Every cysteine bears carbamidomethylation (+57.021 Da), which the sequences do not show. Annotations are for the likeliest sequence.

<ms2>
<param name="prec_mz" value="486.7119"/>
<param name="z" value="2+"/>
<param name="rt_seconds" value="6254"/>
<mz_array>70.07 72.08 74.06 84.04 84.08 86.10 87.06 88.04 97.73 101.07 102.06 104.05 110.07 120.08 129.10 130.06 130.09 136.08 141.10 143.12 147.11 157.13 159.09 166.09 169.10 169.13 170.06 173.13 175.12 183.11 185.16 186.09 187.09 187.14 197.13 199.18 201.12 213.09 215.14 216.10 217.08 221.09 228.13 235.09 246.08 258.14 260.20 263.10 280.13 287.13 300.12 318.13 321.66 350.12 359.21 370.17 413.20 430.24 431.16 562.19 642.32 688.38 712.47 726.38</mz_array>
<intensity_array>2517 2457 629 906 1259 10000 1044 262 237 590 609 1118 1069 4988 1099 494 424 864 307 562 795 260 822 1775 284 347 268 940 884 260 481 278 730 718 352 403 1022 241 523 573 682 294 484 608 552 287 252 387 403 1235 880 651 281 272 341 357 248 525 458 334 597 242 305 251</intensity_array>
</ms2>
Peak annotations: 166.09 (y1) | 280.13 (y2) | 350.12 (b3) | 263.10 (y2-NH3) | 562.19 (b5-H2O) | 235.09 (a2) | 300.12 (SET-H2O internal) | 318.13 (SET internal) | 74.06 (Imm-T) | 84.04 (Imm-E-H2O) | 86.10 (Imm-L/I) | 87.06 (Imm-N) | 102.06 (Imm-E) | 104.05 (Imm-M) | 120.08 (Imm-F)
Leading candidate: MMSETLNF
Assignment confidence: 75%

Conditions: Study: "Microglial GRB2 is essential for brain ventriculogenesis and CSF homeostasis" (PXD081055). Derived from Mus musculus. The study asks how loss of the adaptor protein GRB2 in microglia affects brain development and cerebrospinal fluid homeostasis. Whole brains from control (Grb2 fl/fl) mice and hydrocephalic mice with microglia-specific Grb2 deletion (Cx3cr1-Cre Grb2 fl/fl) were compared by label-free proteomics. Conditions of this sample: material: whole brain; genotype: microglia-specific Grb2 knockout (Cx3cr1-Cre Grb2 fl/fl); health: hydrocephalus. The protease used was trypsin. Instrument: Q Exactive Plus (fragmentation by HCD).